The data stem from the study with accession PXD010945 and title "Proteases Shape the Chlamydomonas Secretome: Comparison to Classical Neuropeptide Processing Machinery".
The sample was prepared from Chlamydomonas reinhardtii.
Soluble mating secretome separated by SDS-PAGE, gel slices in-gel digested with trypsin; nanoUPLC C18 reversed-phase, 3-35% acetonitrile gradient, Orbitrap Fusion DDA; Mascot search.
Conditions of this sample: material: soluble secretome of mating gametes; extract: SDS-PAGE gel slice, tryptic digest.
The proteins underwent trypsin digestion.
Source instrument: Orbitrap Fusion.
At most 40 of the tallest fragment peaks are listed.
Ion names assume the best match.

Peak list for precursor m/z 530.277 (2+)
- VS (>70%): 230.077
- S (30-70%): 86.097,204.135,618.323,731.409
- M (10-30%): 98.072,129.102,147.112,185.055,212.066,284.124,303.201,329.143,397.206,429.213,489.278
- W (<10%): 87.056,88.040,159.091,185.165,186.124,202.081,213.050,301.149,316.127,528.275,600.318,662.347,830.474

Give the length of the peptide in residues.
9 residues long.

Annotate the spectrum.
Imm-L/I (86.097) | Imm-N (87.056) | a1 (88.040) | y1-H2O (129.102) | y1 (147.112) | Imm-W (159.091) | y2-H2O (186.124) | a2 (202.081) | y2 (204.135) | b2-H2O (212.066) | b2-NH3 (213.050) | b2 (230.077) | a3 (301.149) | y3 (303.201) | int. EW (316.127) | b3 (329.143) | int. IEW (429.213) | y4 (489.278) | y5-H2O (600.318) | y5 (618.323) | y6 (731.409) | y7 (830.474)

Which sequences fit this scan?
1. DNVIEWVGK [confident]

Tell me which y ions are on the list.
y1, y2, y3, y4, y5, y6 and y7.

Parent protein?
Amidohydrolase-related domain-containing protein (CHLRE_16g679150v5, A8J3T4), residues 43 to 51.

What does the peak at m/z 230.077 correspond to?
For m/z 230.077, the assignment is b2: the first 2 residues (DN), charge 1+.